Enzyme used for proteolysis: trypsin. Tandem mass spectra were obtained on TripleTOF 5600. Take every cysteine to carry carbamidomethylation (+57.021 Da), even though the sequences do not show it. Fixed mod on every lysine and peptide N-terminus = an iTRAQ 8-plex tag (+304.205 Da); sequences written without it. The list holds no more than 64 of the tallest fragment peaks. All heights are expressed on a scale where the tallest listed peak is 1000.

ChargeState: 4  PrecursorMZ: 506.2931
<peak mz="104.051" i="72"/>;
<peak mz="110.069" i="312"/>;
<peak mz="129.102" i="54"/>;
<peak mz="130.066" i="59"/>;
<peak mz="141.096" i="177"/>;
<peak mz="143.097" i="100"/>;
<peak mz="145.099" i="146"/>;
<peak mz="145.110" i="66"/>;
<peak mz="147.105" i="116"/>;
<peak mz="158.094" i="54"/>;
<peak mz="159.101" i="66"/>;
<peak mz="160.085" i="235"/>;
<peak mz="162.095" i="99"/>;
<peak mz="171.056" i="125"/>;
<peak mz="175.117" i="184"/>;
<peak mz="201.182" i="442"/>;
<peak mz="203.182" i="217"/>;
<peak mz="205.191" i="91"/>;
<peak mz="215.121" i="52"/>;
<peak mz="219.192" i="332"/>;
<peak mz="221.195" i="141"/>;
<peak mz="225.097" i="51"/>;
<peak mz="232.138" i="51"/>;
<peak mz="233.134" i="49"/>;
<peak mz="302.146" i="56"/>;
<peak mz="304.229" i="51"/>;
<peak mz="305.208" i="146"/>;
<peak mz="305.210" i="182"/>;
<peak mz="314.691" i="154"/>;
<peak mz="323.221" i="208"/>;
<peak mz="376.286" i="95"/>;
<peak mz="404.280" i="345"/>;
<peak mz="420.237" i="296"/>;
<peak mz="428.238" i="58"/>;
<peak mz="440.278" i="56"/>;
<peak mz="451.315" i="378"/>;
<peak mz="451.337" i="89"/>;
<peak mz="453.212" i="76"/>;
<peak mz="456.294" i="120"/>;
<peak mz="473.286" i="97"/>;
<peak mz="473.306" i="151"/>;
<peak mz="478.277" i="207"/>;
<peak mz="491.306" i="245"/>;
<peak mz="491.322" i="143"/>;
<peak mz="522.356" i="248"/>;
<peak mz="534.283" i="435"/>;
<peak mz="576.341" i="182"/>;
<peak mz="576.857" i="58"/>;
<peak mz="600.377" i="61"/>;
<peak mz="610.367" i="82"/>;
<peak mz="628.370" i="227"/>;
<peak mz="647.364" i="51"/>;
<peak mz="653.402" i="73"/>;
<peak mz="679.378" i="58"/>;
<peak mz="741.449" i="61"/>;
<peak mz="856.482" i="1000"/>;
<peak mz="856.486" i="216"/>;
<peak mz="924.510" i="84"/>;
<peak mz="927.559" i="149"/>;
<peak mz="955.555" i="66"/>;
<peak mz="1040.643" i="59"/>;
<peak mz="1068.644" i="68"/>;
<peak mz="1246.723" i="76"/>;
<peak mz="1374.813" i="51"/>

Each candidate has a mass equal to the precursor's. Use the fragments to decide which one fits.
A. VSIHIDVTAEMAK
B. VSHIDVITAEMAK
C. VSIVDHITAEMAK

B. Matched b and y ions per candidate: 7 for A, 12 for B and 8 for C.

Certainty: near certain, 99%
Explained peaks:
104.051 imm(M)
110.069 imm(H)
225.097 int. SH
305.210 intact tag
314.691 b3++
376.286 a1
404.280 b1
451.315 y1
473.306 b2-H2O
478.277 b6++
491.306 b2
522.356 y2
576.341 b8-H2O++
600.377 a3
610.367 b3-H2O
628.370 b3
653.402 y3
741.449 b4
856.482 b5
927.559 a6
955.555 b6
1040.643 a7
1068.644 b7